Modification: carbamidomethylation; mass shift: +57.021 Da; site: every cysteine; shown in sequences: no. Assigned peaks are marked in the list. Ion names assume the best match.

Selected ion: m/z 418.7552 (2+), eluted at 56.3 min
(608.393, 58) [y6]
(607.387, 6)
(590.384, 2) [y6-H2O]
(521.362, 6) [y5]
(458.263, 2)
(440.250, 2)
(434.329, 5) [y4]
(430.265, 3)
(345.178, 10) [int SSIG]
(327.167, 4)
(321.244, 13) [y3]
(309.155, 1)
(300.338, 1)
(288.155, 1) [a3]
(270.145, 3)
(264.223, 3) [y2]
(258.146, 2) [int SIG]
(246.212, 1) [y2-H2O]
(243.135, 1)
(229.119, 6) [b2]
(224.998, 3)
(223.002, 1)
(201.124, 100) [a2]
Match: DISSIGLK[+4.0251]
Match confidence: 0.99
PTMs: a SILAC label on K8 | Monoisotopic mass: 835.4953 Da | Matched intensity: 88% | Cleavages seen: 5 of 7 | Protein: Cullin-associated NEDD8-dissociated protein 1 (CAND1, Q86VP6) | Organism: Homo sapiens | Measured neutral mass: 835.496 Da | Residues the ladder does not order: D1-I2, L7-K8

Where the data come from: Taxon: Homo sapiens. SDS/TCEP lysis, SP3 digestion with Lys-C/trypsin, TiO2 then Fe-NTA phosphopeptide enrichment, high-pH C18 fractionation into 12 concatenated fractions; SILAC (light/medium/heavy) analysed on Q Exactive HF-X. The sample: strain: Jurkat (CD22BBz CAR clone) co-incubated with NALM6; material: cells; time: 15 min co-incubation; extract: phosphopeptides (TiO2 and Fe-NTA enrichment); fraction: high pH fraction 11. The digest was prepared with trypsin. Instrument: Q Exactive HF-X (fragmentation by HCD).